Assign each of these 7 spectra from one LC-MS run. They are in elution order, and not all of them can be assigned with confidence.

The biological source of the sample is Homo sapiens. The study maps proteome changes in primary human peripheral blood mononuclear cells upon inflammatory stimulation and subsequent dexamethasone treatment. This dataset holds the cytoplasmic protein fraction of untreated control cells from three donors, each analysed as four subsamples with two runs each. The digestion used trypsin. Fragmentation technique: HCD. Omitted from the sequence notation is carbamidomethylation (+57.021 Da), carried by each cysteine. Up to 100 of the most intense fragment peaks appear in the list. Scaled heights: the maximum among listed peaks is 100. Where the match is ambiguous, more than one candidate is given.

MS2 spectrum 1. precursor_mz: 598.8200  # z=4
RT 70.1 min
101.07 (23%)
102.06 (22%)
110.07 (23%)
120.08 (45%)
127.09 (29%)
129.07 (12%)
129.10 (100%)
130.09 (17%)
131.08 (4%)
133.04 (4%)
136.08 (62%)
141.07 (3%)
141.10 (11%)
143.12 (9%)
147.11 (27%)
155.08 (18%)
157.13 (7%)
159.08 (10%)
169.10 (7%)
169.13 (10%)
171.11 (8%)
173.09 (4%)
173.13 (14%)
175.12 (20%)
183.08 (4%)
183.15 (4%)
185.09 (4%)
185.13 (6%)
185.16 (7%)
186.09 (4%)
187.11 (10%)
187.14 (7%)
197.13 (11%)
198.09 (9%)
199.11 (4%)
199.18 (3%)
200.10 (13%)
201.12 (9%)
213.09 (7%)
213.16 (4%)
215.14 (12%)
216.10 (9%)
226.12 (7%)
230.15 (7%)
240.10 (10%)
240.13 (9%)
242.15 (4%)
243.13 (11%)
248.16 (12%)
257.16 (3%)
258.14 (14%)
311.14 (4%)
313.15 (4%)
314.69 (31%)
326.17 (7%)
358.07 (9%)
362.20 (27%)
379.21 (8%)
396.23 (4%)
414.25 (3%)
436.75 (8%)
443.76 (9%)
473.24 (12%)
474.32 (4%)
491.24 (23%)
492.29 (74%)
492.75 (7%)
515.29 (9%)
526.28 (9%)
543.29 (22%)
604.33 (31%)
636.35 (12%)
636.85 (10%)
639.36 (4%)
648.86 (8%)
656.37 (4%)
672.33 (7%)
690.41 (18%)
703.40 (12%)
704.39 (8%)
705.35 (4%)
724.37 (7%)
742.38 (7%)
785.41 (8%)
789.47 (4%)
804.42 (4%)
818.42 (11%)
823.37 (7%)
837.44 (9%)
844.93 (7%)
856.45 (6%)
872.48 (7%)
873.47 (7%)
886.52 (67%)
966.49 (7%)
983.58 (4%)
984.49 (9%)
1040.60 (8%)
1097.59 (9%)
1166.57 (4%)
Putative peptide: RKEEIEAQIKANYDVLESQK as its M+1 isotope
Confidence in the match: 90%
Modifications: none
Explained intensity: 38%
Fragment assignments:
  101.07 immonium Q
  102.06 immonium E
  129.10 y(1)-H2O
  130.09 y(1)-NH3
  136.08 immonium Y
  147.11 y(1)
  173.09 y(3)-NH3++
  257.16 y(2)-H2O
  258.14 y(2)-NH3
  362.20 y(3)
  396.23 b(3)-H2O
  414.25 b(3)
  473.24 y(4)-H2O
  491.24 y(4)
  492.75 b(8)++
  515.29 a(4)
  543.29 b(4)
  604.33 y(5)
  648.86 b(11)++
  656.37 b(5)
  703.40 y(6)
  785.41 b(6)
  818.42 y(7)
  844.93 b(14)++
  856.45 b(7)
  966.49 b(8)-H2O
  1097.59 b(9)
  1166.57 y(10)

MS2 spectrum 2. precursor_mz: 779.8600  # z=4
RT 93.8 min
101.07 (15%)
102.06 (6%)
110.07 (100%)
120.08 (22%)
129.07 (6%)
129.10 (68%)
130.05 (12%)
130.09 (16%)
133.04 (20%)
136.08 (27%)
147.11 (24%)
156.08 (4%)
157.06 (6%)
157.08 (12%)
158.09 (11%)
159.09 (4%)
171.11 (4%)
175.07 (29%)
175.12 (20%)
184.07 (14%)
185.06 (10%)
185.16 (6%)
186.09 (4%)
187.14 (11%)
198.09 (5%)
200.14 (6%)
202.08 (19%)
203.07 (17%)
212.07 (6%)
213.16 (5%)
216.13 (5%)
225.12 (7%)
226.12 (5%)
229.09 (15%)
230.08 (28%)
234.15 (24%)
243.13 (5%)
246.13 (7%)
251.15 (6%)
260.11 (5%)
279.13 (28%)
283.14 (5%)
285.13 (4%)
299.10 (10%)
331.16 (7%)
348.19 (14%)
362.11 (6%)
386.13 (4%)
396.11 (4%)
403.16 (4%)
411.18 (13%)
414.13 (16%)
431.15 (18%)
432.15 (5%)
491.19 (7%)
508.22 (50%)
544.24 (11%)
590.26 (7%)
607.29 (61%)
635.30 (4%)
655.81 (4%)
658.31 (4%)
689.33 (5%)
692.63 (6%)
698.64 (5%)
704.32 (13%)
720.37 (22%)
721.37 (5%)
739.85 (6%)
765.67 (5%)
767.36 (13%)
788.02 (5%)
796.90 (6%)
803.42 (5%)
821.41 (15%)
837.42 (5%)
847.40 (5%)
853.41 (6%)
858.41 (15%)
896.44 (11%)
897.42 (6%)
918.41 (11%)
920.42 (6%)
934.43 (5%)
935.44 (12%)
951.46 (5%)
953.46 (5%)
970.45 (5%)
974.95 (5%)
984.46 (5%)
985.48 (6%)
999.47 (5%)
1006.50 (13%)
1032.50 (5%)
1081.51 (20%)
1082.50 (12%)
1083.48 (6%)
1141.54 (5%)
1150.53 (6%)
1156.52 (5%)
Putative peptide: DSNNLCLHFNPRFNAHGDANTIVCNSK as its M+1 isotope
Confidence in the match: 65%
Competing matches: DSNNLCLHFNPRFN[Deamidated]AHGDANTIVCNSK [20%]
Fragment assignments for the first candidate:
  110.07 immonium H
  120.08 immonium F
  129.10 y(1)-H2O
  130.09 y(1)-NH3
  133.04 immonium C(cam)
  147.11 y(1)
  158.09 int. NA-CO
  175.07 a(2)
  184.07 int. SN-H2O
  185.06 b(2)-H2O
  185.16 int. IV-CO
  186.09 int. NA
  202.08 int. SN
  203.07 b(2)
  213.16 int. IV
  216.13 y(2)-H2O
  229.09 int. NN
  234.15 y(2)
  251.15 int. LH
  260.11 int. VC
  285.13 int. HF
  299.10 b(3)-H2O
  331.16 y(3)-NH3
  348.19 y(3)
  362.11 int. CNS
  411.18 int. CLH
  414.13 b(4)-NH3
  431.15 b(4)
  491.19 y(4)-NH3
  508.22 y(4)
  544.24 b(5)
  590.26 y(5)-NH3
  607.29 y(5)
  658.31 y(12)++
  720.37 y(6)
  765.67 b(20)+++
  803.42 y(7)-H2O
  821.41 y(7)
  999.47 y(18)-NH3++
  1006.50 y(9)
  1081.51 y(19)++
  1083.48 b(9)-H2O
  1141.54 y(20)-NH3++

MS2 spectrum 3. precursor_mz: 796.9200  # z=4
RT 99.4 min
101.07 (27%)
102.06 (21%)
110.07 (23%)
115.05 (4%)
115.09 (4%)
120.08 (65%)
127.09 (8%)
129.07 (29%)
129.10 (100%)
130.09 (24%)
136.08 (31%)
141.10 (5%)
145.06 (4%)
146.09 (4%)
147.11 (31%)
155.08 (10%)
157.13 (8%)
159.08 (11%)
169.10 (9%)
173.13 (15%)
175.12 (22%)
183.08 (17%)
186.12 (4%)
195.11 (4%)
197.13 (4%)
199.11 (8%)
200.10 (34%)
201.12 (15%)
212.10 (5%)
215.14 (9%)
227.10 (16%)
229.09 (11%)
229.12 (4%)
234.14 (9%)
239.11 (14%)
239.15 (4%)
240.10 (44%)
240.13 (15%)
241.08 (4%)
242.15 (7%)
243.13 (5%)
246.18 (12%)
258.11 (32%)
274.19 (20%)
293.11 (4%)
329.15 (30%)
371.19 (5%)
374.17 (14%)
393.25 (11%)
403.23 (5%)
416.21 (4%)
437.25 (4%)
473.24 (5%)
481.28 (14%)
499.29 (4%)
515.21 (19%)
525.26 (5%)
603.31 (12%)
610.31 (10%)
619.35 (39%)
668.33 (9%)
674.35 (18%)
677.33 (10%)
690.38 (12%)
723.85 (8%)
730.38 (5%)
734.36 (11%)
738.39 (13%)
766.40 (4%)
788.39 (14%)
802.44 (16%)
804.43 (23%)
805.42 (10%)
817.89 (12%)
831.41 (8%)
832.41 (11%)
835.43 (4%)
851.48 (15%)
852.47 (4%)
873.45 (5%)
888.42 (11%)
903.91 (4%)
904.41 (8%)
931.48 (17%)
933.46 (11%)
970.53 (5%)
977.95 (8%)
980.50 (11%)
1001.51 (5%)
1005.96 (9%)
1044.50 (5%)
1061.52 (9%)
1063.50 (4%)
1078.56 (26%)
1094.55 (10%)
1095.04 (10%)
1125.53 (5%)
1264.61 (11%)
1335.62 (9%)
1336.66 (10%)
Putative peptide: QQKLEQLELEKQKLQEEQENAPEFVK as its M+1 isotope
Confidence in the match: 75%
Competing matches: Q[Deamidated]QKLEQLELEKQKLQEEQENAPEFVK [5%]
Fragment assignments for the first candidate:
  101.07 a(1)
  102.06 immonium E
  120.08 immonium F
  129.10 y(1)-H2O
  130.09 y(1)-NH3
  147.11 y(1)
  197.13 y(3)++
  239.11 b(2)-H2O
  240.10 b(2)-NH3
  246.18 y(2)
  371.19 int. LEQ
  374.17 int. PEF
  393.25 y(3)
  473.24 int. PEFV
  481.28 b(4)-NH3
  515.21 int. QEEQ
  610.31 b(5)-NH3
  619.35 y(5)
  690.38 y(6)
  738.39 b(6)-NH3
  804.43 y(7)
  933.46 y(8)
  980.50 b(8)-NH3
  1044.50 y(9)-NH3
  1061.52 y(9)

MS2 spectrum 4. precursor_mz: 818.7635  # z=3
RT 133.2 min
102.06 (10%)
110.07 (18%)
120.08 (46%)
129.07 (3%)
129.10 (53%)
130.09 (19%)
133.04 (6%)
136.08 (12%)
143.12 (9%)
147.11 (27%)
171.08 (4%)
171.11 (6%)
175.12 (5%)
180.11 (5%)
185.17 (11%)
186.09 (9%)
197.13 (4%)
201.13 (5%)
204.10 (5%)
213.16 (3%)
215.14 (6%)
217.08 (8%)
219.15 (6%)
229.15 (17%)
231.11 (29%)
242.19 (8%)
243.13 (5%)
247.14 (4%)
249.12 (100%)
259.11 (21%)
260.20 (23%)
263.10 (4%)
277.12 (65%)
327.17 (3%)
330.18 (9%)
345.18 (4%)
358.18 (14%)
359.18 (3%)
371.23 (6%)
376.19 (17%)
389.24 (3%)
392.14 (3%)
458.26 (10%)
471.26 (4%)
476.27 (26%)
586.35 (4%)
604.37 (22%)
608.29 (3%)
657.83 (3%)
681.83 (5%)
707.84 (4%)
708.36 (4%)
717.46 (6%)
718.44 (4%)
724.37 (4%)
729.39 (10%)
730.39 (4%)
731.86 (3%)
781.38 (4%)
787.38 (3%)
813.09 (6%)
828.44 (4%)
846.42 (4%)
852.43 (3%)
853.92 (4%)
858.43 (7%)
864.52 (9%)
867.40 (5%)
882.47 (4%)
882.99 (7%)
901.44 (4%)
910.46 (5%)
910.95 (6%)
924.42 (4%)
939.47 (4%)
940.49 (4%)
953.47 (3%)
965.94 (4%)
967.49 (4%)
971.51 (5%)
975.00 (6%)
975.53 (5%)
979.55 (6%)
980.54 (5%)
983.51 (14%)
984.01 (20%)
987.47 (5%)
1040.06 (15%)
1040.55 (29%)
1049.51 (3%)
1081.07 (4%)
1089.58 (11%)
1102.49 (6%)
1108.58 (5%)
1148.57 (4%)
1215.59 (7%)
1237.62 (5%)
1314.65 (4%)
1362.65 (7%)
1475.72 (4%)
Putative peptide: EFVISDRKELEEDFIKSELK
Confidence in the match: 99%
Modifications: none
Precursor mass error: -0.1 ppm
Explained intensity: 69%
Fragment assignments:
  102.06 a(1)
  120.08 immonium F
  129.10 y(1)-H2O
  130.09 y(1)-NH3
  147.11 y(1)
  185.17 int. VI-CO
  201.13 int. IS
  213.16 int. VI
  215.14 int. EL-CO
  217.08 int. SE
  219.15 int. FV-CO
  242.19 y(2)-H2O
  243.13 int. EL
  247.14 int. FV
  249.12 a(2)
  259.11 b(2)-H2O
  260.20 y(2)
  263.10 int. DF
  277.12 b(2)
  327.17 int. KSE-H2O
  345.18 int. KSE
  358.18 b(3)-H2O
  371.23 y(3)-H2O
  376.19 b(3)
  389.24 y(3)
  392.14 int. EDF
  458.26 y(4)-H2O
  471.26 b(4)-H2O
  476.27 y(4)
  586.35 y(5)-H2O
  604.37 y(5)
  717.46 y(6)
  731.86 y(12)-NH3++
  787.38 b(13)-NH3++
  813.09 precursor-NH3+++
  864.52 y(7)
  882.47 y(14)++
  975.00 y(16)-NH3++
  975.53 b(8)
  979.55 y(8)
  983.51 y(16)++
  984.01 y(16)++ isotope
  1040.06 y(17)++
  1040.55 y(17)++ isotope
  1081.07 y(18)-NH3++
  1089.58 y(18)++
  1108.58 y(9)
  1237.62 y(10)
  1475.72 b(12)

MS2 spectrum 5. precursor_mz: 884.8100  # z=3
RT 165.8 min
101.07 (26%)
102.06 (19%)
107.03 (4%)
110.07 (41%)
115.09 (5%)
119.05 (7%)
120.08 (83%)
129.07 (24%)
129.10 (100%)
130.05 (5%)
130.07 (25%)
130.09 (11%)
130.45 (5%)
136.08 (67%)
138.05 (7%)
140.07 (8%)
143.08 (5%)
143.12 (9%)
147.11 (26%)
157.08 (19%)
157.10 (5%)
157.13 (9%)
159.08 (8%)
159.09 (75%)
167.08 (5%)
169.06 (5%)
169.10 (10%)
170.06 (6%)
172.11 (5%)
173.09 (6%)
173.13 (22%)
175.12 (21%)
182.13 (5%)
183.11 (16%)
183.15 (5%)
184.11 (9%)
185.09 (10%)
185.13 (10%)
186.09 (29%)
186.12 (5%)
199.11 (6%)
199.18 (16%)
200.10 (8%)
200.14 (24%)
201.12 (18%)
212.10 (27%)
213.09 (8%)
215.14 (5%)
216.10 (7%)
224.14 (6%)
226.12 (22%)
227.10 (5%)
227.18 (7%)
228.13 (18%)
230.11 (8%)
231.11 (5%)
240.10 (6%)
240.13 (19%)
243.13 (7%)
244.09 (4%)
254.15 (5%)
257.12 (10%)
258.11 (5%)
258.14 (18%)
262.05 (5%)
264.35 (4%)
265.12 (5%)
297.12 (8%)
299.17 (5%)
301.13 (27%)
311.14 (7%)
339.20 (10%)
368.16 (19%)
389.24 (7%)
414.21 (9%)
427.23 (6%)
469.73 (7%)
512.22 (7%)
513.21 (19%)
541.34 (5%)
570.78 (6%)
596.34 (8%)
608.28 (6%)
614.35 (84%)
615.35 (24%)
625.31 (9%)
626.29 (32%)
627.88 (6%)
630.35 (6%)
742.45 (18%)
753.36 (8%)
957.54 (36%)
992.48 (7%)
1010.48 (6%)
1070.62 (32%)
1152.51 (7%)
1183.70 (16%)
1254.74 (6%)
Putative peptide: QTWNLQGQALEQAIISQKPQLEK as its M+1 isotope
Confidence in the match: 90%
Modifications: none
Explained intensity: 43%
Fragment assignments:
  101.07 a(1)
  102.06 immonium E
  129.10 y(1)-H2O
  130.09 y(1)-NH3
  147.11 y(1)
  159.09 immonium W
  212.10 b(2)-H2O
  213.09 b(2)-NH3
  230.11 b(2)
  257.12 int. GQA
  258.14 y(2)-H2O
  299.17 y(5)-NH3++
  339.20 int. PQL
  389.24 y(3)
  414.21 int. WNL
  427.23 int. LQGQ
  512.22 b(4)-H2O
  513.21 b(4)-NH3
  596.34 y(5)-H2O
  614.35 y(5)
  625.31 b(5)-H2O
  626.29 b(5)-NH3
  627.88 y(11)++
  742.45 y(6)
  957.54 y(8)
  1070.62 y(9)
  1183.70 y(10)
  1254.74 y(11)

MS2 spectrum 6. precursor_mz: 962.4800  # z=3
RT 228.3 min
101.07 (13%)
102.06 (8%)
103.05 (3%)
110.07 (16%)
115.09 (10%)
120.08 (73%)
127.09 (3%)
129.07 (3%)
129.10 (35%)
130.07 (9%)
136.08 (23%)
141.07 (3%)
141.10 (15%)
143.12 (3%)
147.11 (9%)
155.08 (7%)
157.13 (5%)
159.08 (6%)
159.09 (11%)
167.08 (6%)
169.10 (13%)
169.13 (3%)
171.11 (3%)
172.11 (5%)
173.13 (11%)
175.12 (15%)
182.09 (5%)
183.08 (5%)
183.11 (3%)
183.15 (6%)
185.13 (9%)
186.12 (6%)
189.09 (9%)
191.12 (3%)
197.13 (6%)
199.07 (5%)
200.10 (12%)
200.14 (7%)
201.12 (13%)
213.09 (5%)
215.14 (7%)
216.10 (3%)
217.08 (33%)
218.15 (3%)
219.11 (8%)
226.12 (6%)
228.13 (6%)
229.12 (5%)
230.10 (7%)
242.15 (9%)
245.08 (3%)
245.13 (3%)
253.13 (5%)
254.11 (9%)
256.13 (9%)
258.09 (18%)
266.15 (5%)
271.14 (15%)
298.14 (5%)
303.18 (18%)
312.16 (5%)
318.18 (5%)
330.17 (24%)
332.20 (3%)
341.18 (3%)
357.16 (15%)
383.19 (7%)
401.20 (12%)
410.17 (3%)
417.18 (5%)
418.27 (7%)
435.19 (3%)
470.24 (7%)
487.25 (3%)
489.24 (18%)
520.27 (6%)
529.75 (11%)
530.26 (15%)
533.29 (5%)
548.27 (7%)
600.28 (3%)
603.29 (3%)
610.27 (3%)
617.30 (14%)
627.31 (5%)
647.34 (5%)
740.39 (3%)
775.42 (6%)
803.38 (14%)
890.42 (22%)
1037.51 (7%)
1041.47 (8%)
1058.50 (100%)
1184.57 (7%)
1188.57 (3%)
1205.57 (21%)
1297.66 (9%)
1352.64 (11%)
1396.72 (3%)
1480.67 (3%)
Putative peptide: SEIAFVATGTNLSLQFFPASWQGEQR as its M+1 isotope
Confidence in the match: 75%
Competing matches: SEIAFVATGTN[Deamidated]LSLQFFPASWQGEQR [10%]
Fragment assignments for the first candidate:
  101.07 immonium Q
  102.06 immonium E
  120.08 immonium F
  141.07 int. TG-H2O
  141.10 int. PA-CO
  143.12 int. VA-CO
  157.13 int. IA-CO
  159.08 int. TG
  159.09 immonium W
  169.10 int. PA
  171.11 int. VA
  173.13 int. LS-CO
  175.12 y(1)
  183.11 int. LS-H2O
  185.13 int. IA
  189.09 a(2)
  191.12 int. AF-CO
  199.07 b(2)-H2O
  200.14 int. NL-CO
  201.12 int. LS
  216.10 int. TN
  217.08 b(2)
  219.11 int. AF
  228.13 int. NL
  242.15 int. LQ
  245.13 int. FP
  256.13 int. PAS
  303.18 y(2)
  312.16 b(3)-H2O
  318.18 int. AFV
  330.17 b(3)
  332.20 int. IAF
  383.19 b(4)-H2O
  401.20 b(4)
  489.24 y(4)
  529.75 y(9)++
  530.26 b(5)-H2O
  548.27 b(5)
  600.28 y(5)-NH3
  603.29 y(10)++
  617.30 y(5)
  647.34 b(6)
  803.38 y(6)
  890.42 y(7)
  1041.47 y(9)-NH3
  1058.50 y(9)
  1205.57 y(10)
  1352.64 y(11)

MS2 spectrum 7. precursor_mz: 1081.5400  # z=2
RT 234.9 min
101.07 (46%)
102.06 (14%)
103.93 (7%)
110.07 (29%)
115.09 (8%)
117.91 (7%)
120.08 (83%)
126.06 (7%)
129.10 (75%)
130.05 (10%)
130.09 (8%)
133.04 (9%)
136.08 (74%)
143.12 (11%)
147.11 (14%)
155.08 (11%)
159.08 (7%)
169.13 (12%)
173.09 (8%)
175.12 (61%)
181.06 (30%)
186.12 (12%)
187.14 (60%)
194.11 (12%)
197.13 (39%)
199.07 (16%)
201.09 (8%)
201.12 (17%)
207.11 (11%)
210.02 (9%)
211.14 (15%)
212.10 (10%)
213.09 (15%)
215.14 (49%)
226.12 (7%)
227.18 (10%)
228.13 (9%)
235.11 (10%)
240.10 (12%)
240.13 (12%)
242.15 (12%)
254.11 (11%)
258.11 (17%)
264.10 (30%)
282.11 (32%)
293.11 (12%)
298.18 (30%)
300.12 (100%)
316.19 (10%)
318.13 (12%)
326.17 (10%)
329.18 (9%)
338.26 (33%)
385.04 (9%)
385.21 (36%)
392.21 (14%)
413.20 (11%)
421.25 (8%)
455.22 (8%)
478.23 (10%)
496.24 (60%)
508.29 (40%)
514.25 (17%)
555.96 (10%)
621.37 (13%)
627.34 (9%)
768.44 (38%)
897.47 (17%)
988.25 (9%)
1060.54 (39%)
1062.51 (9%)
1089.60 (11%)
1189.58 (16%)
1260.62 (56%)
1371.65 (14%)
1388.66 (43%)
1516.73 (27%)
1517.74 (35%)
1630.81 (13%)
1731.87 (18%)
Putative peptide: ESTITLQ[Deamidated]QAEYEFLSFVR
Confidence in the match: 95%
Modifications: deamidation on Q7
Precursor mass error: +3.5 ppm
Explained intensity: 60%
Fragment assignments:
  101.07 immonium Q
  102.06 a(1)
  120.08 immonium F
  136.08 immonium Y
  173.09 int. AE-CO
  175.12 y(1)
  187.14 int. TI-CO
  197.13 int. TI-H2O
  199.07 b(2)-H2O
  201.09 int. AE
  201.12 int. LS
  207.11 int. SF-CO
  215.14 int. TI
  235.11 int. SF
  258.11 int. Q[Deamidated]Q
  293.11 int. EY
  298.18 int. TIT-H2O
  300.12 b(3)-H2O
  316.19 int. TIT
  318.13 b(3)
  413.20 b(4)-H2O
  421.25 y(3)
  508.29 y(4)
  514.25 b(5)-H2O
  621.37 y(5)
  627.34 b(6)-H2O
  768.44 y(6)
  897.47 y(7)
  1060.54 y(8)
  1189.58 y(9)
  1260.62 y(10)
  1371.65 y(11)-NH3
  1388.66 y(11)
  1517.74 y(12)
  1630.81 y(13)
  1731.87 y(14)